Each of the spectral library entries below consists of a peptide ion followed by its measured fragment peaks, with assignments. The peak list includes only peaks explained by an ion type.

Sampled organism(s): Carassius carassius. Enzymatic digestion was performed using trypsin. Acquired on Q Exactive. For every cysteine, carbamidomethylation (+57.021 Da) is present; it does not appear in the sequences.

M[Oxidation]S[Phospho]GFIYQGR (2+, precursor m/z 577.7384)
[175.119,16%] (y1+)
[232.141,9%] (y2+)
[360.199,22%] (y3+)
[523.262,100%] (y4+)
[636.343,60%] (y5+)
[783.420,23%] (y6+)
Est. probability: 0.99

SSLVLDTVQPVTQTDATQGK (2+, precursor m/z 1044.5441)
[173.091,1%] (internal AT)
[204.135,2%] (y2+)
[213.162,1%] (internal LV)
[217.082,1%] (internal DT)
[230.114,1%] (internal TQ)
[270.145,10%] (b3-H2O+)
[288.155,12%] (b3+)
[328.188,1%] (internal VLD)
[359.230,5%] (a4+)
[369.213,2%] (b4-H2O+)
[387.224,12%] (b4+)
[433.239,3%] (y4+)
[482.295,2%] (b5-H2O+)
[500.306,7%] (b5+)
[504.273,2%] (y5+)
[619.307,2%] (y6+)
[698.370,9%] (b7-H2O+)
[716.385,3%] (b7+)
[720.353,3%] (y7+)
[797.433,7%] (b8-H2O+)
[848.401,2%] (y8+)
[949.459,10%] (y9+)
[1127.567,4%] (y11-H2O+)
[1145.579,100%] (y11+)
[1255.632,8%] (y12-H2O+)
[1256.611,37%] (y12-NH3+)
[1273.648,16%] (y12+)
[1372.715,9%] (y13+)
[1570.777,3%] (y15-H2O+)
[1588.788,16%] (y15+)
[1701.864,5%] (y16+)
Est. probability: 0.99

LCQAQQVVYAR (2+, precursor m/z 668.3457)
[175.119,11%] (y1+)
[246.127,4%] (a2+)
[246.155,5%] (y2+)
[274.121,17%] (b2+)
[289.095,5%] (internal CQ)
[360.135,6%] (internal CQA)
[402.180,6%] (b3+)
[409.219,26%] (y3+)
[508.288,28%] (y4+)
[603.287,5%] (y10-NH3++)
[607.350,18%] (y5+)
[735.410,31%] (y6+)
[846.455,6%] (y7-NH3+)
[863.474,48%] (y7+)
[934.507,74%] (y8+)
[1062.568,100%] (y9+)
Est. probability: 0.99